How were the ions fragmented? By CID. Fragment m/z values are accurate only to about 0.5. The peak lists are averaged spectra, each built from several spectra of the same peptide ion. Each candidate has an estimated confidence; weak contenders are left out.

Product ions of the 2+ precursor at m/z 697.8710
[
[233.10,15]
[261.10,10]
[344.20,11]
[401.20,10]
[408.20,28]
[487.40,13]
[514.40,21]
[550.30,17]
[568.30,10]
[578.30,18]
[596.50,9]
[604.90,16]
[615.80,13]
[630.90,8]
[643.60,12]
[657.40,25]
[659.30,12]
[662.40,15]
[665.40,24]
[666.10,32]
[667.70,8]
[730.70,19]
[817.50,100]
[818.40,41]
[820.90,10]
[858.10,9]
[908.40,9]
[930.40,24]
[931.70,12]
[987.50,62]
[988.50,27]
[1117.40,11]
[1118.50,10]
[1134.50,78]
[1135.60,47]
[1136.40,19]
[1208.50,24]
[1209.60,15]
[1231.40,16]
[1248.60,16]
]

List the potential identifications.
1. M[+15.9949]IFGLSNENLIK (99%)

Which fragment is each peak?
y4	487.40
y7	817.50
y8	930.40
y9	987.50
y10	1134.50
b2	261.10
b3	408.20
b5	578.30
b6	665.40
b8	908.40
b11	1248.60
a2	233.10
a5	550.30
b10-H2O or y10-NH3	1117.40
y7 iso1	818.40
y9 iso1	988.50

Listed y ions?
y4, y7, y8, y9 and y10.

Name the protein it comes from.
Probable cytosine deaminase (SPCC965.14c, O59834), residues 102 to 113.

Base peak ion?
mz=817.50; ion=y7; description=the last 7 residues (SNENLIK), charge 1+

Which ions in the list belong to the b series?
b2, b3, b5, b6, b8 and b11.